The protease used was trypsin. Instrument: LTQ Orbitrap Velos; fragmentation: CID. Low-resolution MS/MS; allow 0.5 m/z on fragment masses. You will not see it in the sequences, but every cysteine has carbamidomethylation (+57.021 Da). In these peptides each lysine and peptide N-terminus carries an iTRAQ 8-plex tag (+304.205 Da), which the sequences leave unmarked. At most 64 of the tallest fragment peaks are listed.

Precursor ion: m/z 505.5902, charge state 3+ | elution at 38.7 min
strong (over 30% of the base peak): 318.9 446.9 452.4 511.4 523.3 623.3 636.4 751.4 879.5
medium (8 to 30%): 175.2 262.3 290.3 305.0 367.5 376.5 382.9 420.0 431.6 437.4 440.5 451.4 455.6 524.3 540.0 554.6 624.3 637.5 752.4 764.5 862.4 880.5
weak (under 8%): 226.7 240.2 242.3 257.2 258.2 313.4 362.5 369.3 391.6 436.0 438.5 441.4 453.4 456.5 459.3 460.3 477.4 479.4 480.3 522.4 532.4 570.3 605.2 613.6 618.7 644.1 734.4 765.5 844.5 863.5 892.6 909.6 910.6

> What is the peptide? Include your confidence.
M[Oxidation]ALQQEGFDR
Reliability: very high
Close rivals: nothing close

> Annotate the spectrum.
175.2 = y1 | 262.3 = b2^2 | 290.3 = y2 | 318.9 = b3^2 | 367.5 = y6-18^2 | 376.5 = y6^2 | 382.9 = b4^2 | 437.4 = y3 | 438.5 = y3 13C | 440.5 = y7^2 | 446.9 = b5^2 | 452.4 = b1 | 453.4 = b1 13C | 511.4 = b6^2 | 523.3 = b2 | 524.3 = b2 13C | 532.4 = y9^2 | 540.0 = b7^2 | 613.6 = b8^2 | 623.3 = y5 | 624.3 = y5 13C | 636.4 = b3 | 637.5 = b3 13C | 734.4 = y6-17 | 751.4 = y6 | 752.4 = y6 13C | 764.5 = b4 | 765.5 = b4 13C | 862.4 = y7-17 | 863.5 = y7-17 13C | 879.5 = y7 | 880.5 = y7 13C | 892.6 = b5

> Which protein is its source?
Neuroendocrine convertase 2 (Pcsk2, P28841, Rattus norvegicus), residues 96 to 105.

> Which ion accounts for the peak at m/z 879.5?
The peak at m/z 879.5 is y7: the last 7 residues (QQEGFDR), charge 1+.

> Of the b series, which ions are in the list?
b1, b2, b3, b4, b5, b6, b7 and b8.